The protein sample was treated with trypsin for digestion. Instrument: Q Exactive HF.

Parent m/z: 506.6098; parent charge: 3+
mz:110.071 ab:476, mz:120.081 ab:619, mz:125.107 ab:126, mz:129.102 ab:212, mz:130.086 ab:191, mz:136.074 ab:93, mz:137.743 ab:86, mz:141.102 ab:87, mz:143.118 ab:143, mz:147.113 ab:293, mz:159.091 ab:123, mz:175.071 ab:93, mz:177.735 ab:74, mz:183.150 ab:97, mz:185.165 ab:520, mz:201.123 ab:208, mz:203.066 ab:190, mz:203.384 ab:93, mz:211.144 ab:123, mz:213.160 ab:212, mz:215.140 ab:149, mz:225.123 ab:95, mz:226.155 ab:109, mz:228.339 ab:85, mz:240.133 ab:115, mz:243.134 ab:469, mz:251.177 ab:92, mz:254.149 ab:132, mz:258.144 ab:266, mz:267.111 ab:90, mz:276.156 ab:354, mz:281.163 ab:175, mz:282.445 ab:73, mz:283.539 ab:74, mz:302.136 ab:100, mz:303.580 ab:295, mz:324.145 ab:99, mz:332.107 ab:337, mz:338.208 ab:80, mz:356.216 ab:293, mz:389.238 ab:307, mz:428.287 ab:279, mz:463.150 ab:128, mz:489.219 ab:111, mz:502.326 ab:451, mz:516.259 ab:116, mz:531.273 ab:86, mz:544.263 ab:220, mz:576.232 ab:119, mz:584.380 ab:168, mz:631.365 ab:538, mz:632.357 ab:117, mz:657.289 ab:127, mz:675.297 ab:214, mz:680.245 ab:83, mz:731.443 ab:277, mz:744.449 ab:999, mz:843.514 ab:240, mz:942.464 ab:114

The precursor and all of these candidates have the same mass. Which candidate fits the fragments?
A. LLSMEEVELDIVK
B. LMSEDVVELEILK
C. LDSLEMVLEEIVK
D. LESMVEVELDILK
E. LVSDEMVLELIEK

Answer: E
The matched b and y ions number 1 for A, 6 for B, 1 for C, 2 for D and 10 for E.

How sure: confident
Fragment matches: y1 147.113, y2 276.156, y3 389.238, y4 502.326, y5 631.365, y6 744.449, y7 843.514, b2 213.160, b5 544.263, b6 675.297, y1-H2O 129.102, y1-NH3 130.086, y2-H2O 258.144, b6-H2O 657.289, a2 185.165, SD-CO internal 175.071, SD internal 203.066, LE-CO internal 215.140, LE-H2O internal 225.123, LE internal 243.134, VSD internal 302.136, SDE internal 332.107, LEL-H2O internal 338.208, LEL internal 356.216, SDEM internal 463.150